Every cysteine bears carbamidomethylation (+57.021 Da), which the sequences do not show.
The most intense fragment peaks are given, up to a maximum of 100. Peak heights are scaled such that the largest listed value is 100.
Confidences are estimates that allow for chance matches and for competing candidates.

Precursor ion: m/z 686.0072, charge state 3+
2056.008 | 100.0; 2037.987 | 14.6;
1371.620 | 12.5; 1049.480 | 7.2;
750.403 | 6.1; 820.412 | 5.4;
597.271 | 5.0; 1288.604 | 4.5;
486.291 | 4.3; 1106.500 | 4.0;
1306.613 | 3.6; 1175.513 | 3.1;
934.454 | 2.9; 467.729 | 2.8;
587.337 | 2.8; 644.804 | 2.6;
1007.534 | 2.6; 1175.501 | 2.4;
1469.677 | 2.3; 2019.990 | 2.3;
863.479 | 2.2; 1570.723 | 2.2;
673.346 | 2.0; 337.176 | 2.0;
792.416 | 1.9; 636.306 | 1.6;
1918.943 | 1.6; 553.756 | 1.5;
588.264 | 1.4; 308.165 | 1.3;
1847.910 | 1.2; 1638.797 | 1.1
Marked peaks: 486.291 -> y(4), 587.337 -> y(5), 750.403 -> y(6), 863.479 -> y(7), 1007.534 -> y(9), 1847.910 -> y(16), 1918.943 -> y(17), 673.346 -> b(6), 337.176 -> b(6)++, 820.412 -> b(7), 934.454 -> b(8), 467.729 -> b(8)++, 1049.480 -> b(9), 1106.500 -> b(10), 553.756 -> b(10)++, 597.271 -> b(11)++, 1306.613 -> b(12), 1469.677 -> b(13), 1570.723 -> b(14), 1175.513 -> b(11)-H2O, 588.264 -> b(11)-H2O++, 1288.604 -> b(12)-H2O, 644.804 -> b(12)-H2O++, 792.416 -> a(7), 2056.008 -> precursor
Matches:
* HAVLHDFNDGSLYTPLEK - 0.99
Modifications: none | Formula: C93H138N24O29 | Monoisotopic mass: 2055.0062 Da | Precursor mass error: -3.1 ppm

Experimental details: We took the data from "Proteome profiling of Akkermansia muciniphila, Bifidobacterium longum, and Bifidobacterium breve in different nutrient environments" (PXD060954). The sample is from Akkermansia muciniphila ATCC BAA-835. The sample: strain: ATCC BAA-835; treatment: monoculture; medium: BHI base medium; material: cell pellet; time: 24 h. The proteins had been digested by trypsin. What were the spectra measured on? timsTOF Pro.